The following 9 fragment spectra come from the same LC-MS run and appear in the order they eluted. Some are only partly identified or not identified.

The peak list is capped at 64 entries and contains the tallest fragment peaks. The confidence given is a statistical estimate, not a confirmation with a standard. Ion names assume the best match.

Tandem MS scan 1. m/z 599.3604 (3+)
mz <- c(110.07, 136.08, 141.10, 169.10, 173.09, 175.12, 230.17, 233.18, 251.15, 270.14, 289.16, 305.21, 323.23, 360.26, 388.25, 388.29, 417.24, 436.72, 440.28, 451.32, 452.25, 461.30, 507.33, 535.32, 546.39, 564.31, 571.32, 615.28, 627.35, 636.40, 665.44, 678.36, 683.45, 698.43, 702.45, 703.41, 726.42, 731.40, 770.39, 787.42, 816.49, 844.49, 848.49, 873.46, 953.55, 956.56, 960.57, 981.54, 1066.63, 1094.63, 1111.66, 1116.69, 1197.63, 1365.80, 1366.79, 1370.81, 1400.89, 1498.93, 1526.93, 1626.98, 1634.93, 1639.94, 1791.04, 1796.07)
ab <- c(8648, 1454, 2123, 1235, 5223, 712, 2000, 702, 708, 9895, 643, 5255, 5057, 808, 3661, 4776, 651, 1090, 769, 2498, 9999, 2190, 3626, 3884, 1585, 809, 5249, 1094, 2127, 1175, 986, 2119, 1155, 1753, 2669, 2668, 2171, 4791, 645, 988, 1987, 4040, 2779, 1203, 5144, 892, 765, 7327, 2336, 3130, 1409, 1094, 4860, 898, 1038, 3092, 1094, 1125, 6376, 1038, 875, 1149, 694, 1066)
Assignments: imm. H at 110.07; y2 at 173.09; y3 at 270.14; tag ion at 305.21; int HLK[TMTpro] at 683.45; y4 at 702.45; a5 at 703.41; b5 at 731.40; a6 at 816.49; b6 at 844.49; a7 at 953.55; b7 at 981.54; a8 at 1066.63; b8 at 1094.63; a9 at 1498.93; b9 at 1526.93; p at 1796.07
Call: [TMTpro]-PNSGAIHLK[TMTpro]PPG
Conf.: 99%
Error: -0.4 ppm | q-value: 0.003

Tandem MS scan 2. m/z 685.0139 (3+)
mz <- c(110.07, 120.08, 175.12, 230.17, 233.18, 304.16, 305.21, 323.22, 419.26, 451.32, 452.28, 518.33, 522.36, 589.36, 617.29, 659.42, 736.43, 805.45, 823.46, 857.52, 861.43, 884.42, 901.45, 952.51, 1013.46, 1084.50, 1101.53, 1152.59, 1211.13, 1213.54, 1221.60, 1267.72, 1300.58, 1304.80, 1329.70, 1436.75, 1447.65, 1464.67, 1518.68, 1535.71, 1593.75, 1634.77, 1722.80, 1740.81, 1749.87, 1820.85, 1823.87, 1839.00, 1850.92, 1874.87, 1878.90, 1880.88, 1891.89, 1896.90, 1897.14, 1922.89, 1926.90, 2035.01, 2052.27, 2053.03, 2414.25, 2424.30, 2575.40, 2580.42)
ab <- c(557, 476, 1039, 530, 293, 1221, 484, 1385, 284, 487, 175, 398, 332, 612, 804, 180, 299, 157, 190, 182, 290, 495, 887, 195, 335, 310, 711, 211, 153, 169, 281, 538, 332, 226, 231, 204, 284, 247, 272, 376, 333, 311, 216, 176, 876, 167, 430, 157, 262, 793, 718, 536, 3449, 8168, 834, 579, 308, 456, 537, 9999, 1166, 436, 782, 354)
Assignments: imm. F at 120.08; y1 at 175.12; y2 at 304.16; tag ion at 305.21; b1 at 419.26; b2 at 518.33; b3 at 589.36; y5 at 617.29; b4 at 736.43; b5-H2O at 805.45; b5 at 823.46; y8-NH3 at 884.42; y8 at 901.45; b6 at 952.51; y9-NH3 at 1013.46; y10-NH3 at 1084.50; y10 at 1101.53; b8 at 1152.59; y11-NH3 at 1213.54; y12-NH3 at 1300.58; b11 at 1436.75; y13-NH3 at 1447.65; y13 at 1464.67; y14-NH3 at 1518.68; y14 at 1535.71; y15 at 1634.77; b14 at 1749.87; p at 2053.03
Call: [TMTpro]-NVAFSEAEGARPSEER
Conf.: 99%
Error: +0.1 ppm | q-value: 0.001 | Termini: one end was not made by the enzyme

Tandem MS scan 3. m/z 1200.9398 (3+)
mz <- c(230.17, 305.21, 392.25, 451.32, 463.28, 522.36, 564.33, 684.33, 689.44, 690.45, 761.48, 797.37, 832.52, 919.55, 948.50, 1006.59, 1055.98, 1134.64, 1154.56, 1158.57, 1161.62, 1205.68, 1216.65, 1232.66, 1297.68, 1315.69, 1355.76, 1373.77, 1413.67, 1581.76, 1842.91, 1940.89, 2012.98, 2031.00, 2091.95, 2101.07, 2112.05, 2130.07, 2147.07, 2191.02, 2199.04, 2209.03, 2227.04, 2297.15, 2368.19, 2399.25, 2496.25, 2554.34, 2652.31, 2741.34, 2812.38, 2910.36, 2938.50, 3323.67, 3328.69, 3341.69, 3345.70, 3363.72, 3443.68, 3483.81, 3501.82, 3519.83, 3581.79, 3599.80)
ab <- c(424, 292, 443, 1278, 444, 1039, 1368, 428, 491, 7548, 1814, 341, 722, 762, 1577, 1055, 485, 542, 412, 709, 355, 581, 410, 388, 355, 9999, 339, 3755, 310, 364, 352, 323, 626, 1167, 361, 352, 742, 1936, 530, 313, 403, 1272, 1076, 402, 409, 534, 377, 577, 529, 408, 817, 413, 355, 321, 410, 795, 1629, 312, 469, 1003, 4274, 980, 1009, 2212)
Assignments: tag ion at 305.21; b1 at 392.25; y1 at 451.32; b2 at 463.28; y2 at 522.36; b3 at 564.33; y4 at 690.45; y5 at 761.48; y6 at 832.52; y7 at 919.55; b7 at 948.50; y8 at 1006.59; b18-H2O++ at 1055.98; y9 at 1134.64; b9 at 1161.62; y10 at 1205.68; b10 at 1232.66; b11-H3PO4 at 1315.69; y12-H2O at 1355.76; y12 at 1373.77; b11 at 1413.67; b13 at 1581.76; b16-H3PO4 at 1842.91; b16 at 1940.89; b18-H3PO4 at 2031.00; b19-H3PO4 at 2130.07
Call: [TMTpro]-SATPATDGRAT[Phospho]PATEESTVPAAQSSAAPAAK[TMTpro]
Conf.: 98%
Error: +0.3 ppm | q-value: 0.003

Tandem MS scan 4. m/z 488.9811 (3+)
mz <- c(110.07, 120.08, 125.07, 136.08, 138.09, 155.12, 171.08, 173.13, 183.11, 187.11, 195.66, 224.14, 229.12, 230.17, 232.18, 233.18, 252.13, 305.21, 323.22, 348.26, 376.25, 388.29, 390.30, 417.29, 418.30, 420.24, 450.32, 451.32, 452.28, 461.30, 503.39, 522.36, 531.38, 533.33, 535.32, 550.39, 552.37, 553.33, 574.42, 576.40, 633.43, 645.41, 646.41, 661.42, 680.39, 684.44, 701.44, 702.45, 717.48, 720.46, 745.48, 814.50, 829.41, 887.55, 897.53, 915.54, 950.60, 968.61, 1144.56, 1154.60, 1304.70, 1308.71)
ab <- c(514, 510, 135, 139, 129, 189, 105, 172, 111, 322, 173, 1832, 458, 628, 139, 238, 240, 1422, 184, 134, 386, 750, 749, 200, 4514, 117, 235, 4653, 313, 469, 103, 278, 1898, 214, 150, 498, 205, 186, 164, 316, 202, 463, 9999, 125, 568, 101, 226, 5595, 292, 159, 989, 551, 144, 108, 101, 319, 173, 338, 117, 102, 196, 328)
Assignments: int T[Dehydrated]V-CO at 155.12; int ST[Dehydrated] at 171.08; int T[Dehydrated]V at 183.11; int VS at 187.11; int ID at 229.12; tag ion at 305.21; a1 at 390.30; b1 at 418.30; y1 at 451.32; a2 at 503.39; b2 at 531.38; y2 at 550.39; y3 at 633.43; b3 at 646.41; y4-H2O at 702.45; a4 at 717.48; y4 at 720.46; b4 at 745.48; b5-H2O at 814.50; a6 at 887.55; b6-H2O at 897.53; b6 at 915.54
Call: [TMTpro]-IIDVST[Dehydrated]VK[TMTpro]
Conf.: 70%
Could also be: [TMTpro]-IIDVS[Dehydrated]TVK[TMTpro] (prob. 20%)
Localization is not certain.

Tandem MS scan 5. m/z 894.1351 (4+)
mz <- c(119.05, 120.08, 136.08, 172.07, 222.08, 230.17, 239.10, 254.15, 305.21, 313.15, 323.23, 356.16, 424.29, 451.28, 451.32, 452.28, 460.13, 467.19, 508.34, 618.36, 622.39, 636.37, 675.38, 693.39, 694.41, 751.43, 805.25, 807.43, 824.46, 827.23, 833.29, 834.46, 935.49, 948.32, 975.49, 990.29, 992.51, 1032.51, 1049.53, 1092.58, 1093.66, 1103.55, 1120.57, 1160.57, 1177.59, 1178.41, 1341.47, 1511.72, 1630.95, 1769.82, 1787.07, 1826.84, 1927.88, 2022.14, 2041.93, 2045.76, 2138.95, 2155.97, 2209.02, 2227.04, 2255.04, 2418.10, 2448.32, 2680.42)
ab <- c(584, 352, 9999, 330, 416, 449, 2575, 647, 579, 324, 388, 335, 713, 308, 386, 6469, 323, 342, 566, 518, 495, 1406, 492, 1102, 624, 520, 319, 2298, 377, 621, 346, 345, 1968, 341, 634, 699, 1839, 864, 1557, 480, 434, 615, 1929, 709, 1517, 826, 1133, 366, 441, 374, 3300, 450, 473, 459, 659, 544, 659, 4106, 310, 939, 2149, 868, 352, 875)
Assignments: no ion series assigned
Call: unidentified

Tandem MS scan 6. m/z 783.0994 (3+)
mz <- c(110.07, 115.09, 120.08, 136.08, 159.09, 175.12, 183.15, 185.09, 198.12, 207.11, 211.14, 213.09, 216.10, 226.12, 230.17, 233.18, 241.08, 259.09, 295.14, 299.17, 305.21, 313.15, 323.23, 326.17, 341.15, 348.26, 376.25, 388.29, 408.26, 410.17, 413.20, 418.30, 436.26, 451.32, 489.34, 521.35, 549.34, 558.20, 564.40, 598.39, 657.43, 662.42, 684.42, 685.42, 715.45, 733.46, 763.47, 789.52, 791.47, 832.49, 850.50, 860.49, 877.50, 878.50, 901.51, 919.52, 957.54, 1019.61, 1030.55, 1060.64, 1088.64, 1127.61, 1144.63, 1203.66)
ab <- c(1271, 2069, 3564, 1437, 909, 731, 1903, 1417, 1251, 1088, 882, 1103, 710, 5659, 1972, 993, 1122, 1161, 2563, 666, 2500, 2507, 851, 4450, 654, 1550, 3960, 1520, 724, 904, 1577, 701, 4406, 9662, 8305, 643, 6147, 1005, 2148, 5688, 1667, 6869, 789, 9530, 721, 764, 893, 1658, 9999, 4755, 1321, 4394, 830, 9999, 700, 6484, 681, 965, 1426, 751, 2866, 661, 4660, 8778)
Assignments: imm. F at 120.08; int PI-CO at 183.15; int SP at 185.09; int PQ-CO at 198.12; int PI at 211.14; int DP at 213.09; int QS at 216.10; int PQ at 226.12; int PQS-H2O at 295.14; tag ion at 305.21; int PQS at 313.15; int PID at 326.17; int DPQ at 341.15; a1 at 408.26; int SPID at 413.20; b1 at 436.26; y1 at 451.32; a2 at 521.35; b2 at 549.34; y2 at 598.39; b3 at 662.42; y3 at 685.42; a4 at 763.47; b4 at 791.47; y4 at 832.49; a5 at 850.50; b5-H2O at 860.49; b5 at 878.50; y5-H2O at 901.51; y5 at 919.52; b6-H2O at 957.54; y6-NH3 at 1030.55; a7 at 1060.64; b7 at 1088.64; y7-NH3 at 1127.61; y7 at 1144.63; b8 at 1203.66
Call: [TMTpro]-MLLESPIDPQSFSFK[TMTpro]
Conf.: 99%
Error: -1.1 ppm | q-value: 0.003 | Termini: one end was not made by the enzyme

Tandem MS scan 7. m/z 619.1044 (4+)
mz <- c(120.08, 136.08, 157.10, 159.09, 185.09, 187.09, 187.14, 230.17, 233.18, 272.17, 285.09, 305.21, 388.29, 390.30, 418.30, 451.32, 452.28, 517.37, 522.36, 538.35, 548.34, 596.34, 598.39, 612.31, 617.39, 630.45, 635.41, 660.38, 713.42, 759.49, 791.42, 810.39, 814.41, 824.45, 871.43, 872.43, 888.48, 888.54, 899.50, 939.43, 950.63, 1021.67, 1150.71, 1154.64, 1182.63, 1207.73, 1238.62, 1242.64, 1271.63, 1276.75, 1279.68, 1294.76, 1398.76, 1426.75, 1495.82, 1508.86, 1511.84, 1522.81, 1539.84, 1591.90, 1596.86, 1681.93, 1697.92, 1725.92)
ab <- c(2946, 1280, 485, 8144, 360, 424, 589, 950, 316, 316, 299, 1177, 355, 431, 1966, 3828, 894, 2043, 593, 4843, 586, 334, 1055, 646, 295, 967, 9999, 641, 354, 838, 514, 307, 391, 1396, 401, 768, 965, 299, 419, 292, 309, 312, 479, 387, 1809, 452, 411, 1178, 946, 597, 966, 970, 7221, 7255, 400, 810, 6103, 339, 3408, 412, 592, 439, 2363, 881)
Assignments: imm. F at 120.08; int PS-CO at 157.10; imm. W at 159.09; int PS at 185.09; tag ion at 305.21; a1 at 390.30; b1 at 418.30; y1 at 451.32; b2 at 517.37; y2 at 538.35; y3-H2O at 617.39; b3 at 630.45; y3 at 635.41; b4 at 759.49; a8 at 1154.64; b8 at 1182.63; b9 at 1279.68; a10 at 1398.76; b10 at 1426.75; a11 at 1511.84; b11-NH3 at 1522.81; b11 at 1539.84; a12 at 1697.92; b12 at 1725.92
Call: [TMTpro]-LVIEEQSGPFIWIPSK[TMTpro], carrying a sodium ion in place of a proton (+21.982 Da) at an undetermined site
Conf.: 90%

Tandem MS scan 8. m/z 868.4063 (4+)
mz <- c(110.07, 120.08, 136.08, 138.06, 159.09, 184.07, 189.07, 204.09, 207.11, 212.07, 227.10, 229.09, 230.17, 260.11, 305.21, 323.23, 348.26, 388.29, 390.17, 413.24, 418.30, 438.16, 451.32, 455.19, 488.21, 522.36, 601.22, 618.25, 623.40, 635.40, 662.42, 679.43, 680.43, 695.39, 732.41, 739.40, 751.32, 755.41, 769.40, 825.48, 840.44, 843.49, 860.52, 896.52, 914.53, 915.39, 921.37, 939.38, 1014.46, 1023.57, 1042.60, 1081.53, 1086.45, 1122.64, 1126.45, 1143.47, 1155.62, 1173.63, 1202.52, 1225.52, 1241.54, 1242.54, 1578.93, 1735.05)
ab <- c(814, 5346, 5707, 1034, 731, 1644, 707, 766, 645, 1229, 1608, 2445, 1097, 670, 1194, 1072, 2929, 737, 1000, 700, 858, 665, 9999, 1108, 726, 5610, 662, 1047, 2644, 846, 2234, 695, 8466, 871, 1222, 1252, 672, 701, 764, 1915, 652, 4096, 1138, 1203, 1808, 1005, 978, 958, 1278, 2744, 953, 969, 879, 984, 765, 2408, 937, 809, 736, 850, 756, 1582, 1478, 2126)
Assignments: imm. F at 120.08; imm. Y at 136.08; int MG at 189.07; b2-NH3 at 212.07; int PE at 227.10; b2 at 229.09; int MGA at 260.11; tag ion at 305.21; int PEY at 390.17; y5-H2O++ at 413.24; b4-NH3 at 438.16; y1 at 451.32; b4 at 455.19; y2 at 522.36; b5-NH3 at 601.22; b5 at 618.25; y3 at 623.40; y4-H2O at 662.42; y4 at 680.43; y5-H2O at 825.48; y5 at 843.49; y6-H2O at 896.52; y6 at 914.53; b8-H2O at 921.37; b8 at 939.38; b9 at 1086.45; b10-NH3 at 1126.45; b10 at 1143.47; y9-H2O at 1155.62; y9 at 1173.63; b11-NH3 at 1225.52; b11 at 1242.54
Call: NNPEYSSFFGVMGASSAM[Oxidation]VFSAMGAAYGTAK[TMTpro]
Conf.: 65%
Could also be: NNPEYSSFFGVM[Oxidation]GASSAMVFSAMGAAYGTAK[TMTpro] (prob. 30%); NNPEYSSFFGVMGASSAMVFSAM[Oxidation]GAAYGTAK[TMTpro] (prob. 5%)
Localization is not certain.

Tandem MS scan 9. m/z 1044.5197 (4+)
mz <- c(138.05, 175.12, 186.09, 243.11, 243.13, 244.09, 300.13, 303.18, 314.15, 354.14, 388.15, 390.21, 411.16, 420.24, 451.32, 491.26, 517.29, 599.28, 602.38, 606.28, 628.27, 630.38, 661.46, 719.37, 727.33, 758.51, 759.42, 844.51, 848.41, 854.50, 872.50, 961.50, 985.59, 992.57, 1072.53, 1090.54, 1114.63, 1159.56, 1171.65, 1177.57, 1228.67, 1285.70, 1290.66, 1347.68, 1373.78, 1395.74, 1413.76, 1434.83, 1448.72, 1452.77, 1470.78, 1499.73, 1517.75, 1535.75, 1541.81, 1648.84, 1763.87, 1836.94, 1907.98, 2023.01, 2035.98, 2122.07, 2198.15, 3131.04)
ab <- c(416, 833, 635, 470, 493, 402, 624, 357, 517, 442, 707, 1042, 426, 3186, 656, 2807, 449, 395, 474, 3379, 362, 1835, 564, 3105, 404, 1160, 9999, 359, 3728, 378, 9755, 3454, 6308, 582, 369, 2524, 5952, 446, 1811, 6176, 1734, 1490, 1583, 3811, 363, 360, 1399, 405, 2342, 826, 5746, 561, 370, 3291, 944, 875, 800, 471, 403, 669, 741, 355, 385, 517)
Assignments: y1 at 175.12; int GQ at 186.09; int GGQ at 243.11; int LE at 243.13; int QD at 244.09; int GGGQ at 300.13; y2 at 303.18; int GQGA at 314.15; int GSQD at 388.15; y3 at 390.21; b1 at 420.24; y4 at 491.26; b2 at 517.29; a3 at 602.38; y5 at 606.28; b3 at 630.38; y6 at 719.37; b4 at 759.42; a5 at 844.51; y7 at 848.41; b5-H2O at 854.50; b5 at 872.50; y8 at 961.50; b6 at 985.59; y9-H2O at 1072.53; y9 at 1090.54; b7 at 1114.63; y10-H2O at 1159.56; b8 at 1171.65; y10 at 1177.57; b9 at 1228.67; b10 at 1285.70; y11 at 1290.66; y12 at 1347.68; b11-H2O at 1395.74; b11 at 1413.76; y13 at 1448.72; b12-H2O at 1452.77; b12 at 1470.78; y14-H2O at 1517.75; y14 at 1535.75; b13 at 1541.81; y15 at 1648.84; y16 at 1763.87; b17-H2O at 1836.94; b18-H2O at 1907.98; b19-H2O at 2023.01; y19 at 2035.98; b20-H2O at 2122.07
Call: [TMTpro]-DPLELLEGGGQGAGGAQADVGSQDLSTGLSELEIN[Deamidated]TSQR
Conf.: 99%
Error: +0.5 ppm | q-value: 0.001

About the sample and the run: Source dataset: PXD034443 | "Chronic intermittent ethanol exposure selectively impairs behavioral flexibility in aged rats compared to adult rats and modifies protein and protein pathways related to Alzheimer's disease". Species sampled: Rattus norvegicus. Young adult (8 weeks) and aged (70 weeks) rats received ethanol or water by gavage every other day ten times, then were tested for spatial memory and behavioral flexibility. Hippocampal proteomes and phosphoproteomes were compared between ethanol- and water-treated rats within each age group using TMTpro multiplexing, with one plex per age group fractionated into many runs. Sample details: material: hippocampus; time: young adult (8 weeks old at start); tmt mix: ethanol gavage and water gavage rats; fraction: 13. For digestion, trypsin was used. Acquired on Q Exactive HF.